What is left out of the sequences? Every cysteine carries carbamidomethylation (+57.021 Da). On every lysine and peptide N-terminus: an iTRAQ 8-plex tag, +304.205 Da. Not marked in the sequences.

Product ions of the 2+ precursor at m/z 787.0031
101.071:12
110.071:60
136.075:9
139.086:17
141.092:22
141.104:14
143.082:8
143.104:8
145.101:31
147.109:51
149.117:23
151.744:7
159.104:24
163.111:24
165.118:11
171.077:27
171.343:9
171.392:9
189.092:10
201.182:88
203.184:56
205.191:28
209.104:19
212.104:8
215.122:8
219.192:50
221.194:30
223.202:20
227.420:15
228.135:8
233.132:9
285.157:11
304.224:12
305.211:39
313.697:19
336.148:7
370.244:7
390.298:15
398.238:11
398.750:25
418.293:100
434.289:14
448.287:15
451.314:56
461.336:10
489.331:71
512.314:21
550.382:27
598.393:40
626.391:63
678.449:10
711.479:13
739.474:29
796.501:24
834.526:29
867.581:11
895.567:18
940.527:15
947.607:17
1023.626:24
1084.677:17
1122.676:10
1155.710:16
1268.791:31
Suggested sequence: LAHLGVQVK [almost certain, 99%]
Mods: only the fixed ones; Elemental formula: C58[13C]14H125N19[15N]2O17; Mass error: -3.6 ppm; Explained intensity: 54%; Organism: Capra hircus
Matched peaks: Q immonium = 101.071, H immonium = 110.071, int(AH) = 209.104, int(VQ) = 228.135, int(GVQ) = 285.157, tag ion = 305.211, b4++ = 370.244, a1 = 390.298, int(LGVQ) = 398.238, b5++ = 398.750, b1 = 418.293, y1-NH3 = 434.289, b6++ = 448.287, y1 = 451.314, a2 = 461.336, b2 = 489.331, b7++ = 512.314, y2 = 550.382, a3 = 598.393, b3 = 626.391, y3 = 678.449, a4 = 711.479, b4 = 739.474, b5 = 796.501, y5 = 834.526, b6 = 895.567, y6 = 947.607, b7 = 1023.626, y7 = 1084.677, b8 = 1122.676, y8 = 1155.710

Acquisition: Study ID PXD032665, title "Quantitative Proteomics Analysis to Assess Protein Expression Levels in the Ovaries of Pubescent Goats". Sampled organism(s): Capra hircus. Experimental condition: strain: Anhui white goat; material: ovary; itraq mix: prepubertal and pubertal ovaries. The peptides come from proteins digested with trypsin. Source instrument: Q Exactive HF.